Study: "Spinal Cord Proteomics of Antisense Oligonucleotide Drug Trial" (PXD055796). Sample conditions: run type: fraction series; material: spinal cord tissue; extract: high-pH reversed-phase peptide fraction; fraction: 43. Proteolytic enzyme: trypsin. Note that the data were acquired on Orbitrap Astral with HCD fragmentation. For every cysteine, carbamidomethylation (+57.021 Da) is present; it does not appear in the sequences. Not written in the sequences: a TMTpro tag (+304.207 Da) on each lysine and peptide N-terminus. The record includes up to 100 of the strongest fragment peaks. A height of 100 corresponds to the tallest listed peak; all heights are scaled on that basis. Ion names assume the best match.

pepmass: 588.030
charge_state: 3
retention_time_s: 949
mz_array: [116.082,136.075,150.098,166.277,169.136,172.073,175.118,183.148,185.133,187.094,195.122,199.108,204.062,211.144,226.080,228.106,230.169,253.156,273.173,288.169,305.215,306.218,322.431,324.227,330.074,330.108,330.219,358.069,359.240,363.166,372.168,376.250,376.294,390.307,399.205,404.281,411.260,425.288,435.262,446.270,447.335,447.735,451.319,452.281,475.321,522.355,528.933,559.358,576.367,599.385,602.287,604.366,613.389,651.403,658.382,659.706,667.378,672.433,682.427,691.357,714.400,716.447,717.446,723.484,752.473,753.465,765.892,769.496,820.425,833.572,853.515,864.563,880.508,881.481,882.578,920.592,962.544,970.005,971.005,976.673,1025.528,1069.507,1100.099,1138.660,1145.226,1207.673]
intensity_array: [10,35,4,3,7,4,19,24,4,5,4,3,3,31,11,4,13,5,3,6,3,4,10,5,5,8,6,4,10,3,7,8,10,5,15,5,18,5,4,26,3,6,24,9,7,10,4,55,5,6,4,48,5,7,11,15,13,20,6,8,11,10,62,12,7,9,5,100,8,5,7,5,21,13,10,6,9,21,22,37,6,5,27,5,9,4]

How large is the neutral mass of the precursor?
Neutral mass = 3 × (m/z − 1.00728) = 1761.068 Da.

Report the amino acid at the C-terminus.
R = arginine.

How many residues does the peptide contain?
The peptide has 13 residues.

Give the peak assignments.
136.08: imm(Y)
175.12: y1
183.15: LP-CO internal
211.14: LP internal
305.22: intact tag
324.23: LPL internal
359.24: y3
376.25: y7-H2O++
376.29: a1
404.28: b1
411.26: PLLS internal
446.27: y4
475.32: b2
559.36: y5
576.37: a3
604.37: b3
672.43: y6
717.45: b4
752.47: y7-NH3
769.50: y7
864.56: y8-H2O
880.51: b5
882.58: y8

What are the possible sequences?
VAELYLPLLSIAR
Reliability: 99%

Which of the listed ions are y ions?
y1, y3, y4, y5, y6, y7 and y8.